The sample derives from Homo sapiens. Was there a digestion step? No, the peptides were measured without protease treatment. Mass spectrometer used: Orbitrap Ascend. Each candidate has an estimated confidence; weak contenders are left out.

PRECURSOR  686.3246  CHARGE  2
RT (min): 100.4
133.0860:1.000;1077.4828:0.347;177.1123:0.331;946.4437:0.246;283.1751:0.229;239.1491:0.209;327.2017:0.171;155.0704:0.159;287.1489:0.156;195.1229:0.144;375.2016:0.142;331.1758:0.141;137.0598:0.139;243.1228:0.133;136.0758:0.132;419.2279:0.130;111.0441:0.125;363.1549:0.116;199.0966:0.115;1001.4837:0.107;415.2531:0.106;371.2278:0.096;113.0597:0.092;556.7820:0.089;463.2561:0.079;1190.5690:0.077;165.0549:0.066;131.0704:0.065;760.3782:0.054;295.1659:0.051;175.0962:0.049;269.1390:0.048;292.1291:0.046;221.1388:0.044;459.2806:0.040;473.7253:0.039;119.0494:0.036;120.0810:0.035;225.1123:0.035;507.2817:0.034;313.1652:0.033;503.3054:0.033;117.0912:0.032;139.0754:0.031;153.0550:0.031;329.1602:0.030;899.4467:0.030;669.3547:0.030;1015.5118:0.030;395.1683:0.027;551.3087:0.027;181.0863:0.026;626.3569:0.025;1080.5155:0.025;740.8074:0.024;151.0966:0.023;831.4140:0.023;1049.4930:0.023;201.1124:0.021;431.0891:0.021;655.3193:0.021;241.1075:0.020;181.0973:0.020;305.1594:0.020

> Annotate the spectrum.
b9 (1077.4828) | b8 (946.4437) | imm. Y (136.0758) | b10 (1190.5690) | b6 (760.3782) | y2 (295.1659) | b2 (292.1291) | b8^2 (473.7253) | imm. F (120.0810) | y9 (1080.5155) | b7 (831.4140) | a9 (1049.4930)

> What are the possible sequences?
YQFIHAADMLY, 0.99